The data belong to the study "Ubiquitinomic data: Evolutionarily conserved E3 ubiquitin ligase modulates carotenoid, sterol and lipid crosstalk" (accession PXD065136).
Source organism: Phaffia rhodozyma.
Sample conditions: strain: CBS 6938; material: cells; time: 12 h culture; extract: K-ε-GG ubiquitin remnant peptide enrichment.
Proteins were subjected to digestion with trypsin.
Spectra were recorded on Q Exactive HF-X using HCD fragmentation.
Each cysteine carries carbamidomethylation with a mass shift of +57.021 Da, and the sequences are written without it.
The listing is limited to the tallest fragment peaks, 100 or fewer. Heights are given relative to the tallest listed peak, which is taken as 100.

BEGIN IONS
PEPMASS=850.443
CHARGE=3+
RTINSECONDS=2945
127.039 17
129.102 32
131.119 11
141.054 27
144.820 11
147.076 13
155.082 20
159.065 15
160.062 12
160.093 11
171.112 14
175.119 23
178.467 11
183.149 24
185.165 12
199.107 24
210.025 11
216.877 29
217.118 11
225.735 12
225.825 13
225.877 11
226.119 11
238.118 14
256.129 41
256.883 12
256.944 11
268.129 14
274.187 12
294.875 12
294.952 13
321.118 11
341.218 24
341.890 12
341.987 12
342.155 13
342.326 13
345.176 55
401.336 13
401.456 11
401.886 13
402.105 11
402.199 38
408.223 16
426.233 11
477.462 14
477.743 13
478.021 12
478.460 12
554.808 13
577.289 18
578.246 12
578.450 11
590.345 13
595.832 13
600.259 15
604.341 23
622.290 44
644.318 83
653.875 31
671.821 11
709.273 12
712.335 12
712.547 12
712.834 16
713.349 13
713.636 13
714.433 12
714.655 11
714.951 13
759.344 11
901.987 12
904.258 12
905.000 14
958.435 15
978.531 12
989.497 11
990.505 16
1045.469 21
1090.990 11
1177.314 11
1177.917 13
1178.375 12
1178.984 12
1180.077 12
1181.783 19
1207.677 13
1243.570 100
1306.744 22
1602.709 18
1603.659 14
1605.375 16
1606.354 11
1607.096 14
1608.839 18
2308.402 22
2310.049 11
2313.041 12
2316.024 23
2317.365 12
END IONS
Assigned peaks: 171.112: b3-NH3^2, 175.119: y1, 341.218: b3-NH3, 554.808: b11^2, 595.832: b12-NH3^2, 600.259: int PTSAQD, 604.341: b12^2, 622.290: y12^2, 644.318: y6, 653.875: b13^2, 671.821: y13^2, 759.344: y7, 958.435: y9, 1045.469: y10, 1207.677: b12, 1243.570: y12, 1306.744: b13
Suggested sequence: TKKPSPLANNGVVPTSAQDPGSPMR
Certainty: 90%
Formula: C108H181N33O36S; Monoisotopic mass: 2548.3068 Da; Share of listed intensity explained: 28%; From protein: Serine threonine-protein kinase (A0A0F7SX80); Location: 639-663; Neutral mass: 2548.307 Da; Order not shown by the fragments: T1-G11, P14-T15, A17-Q18, P20-M24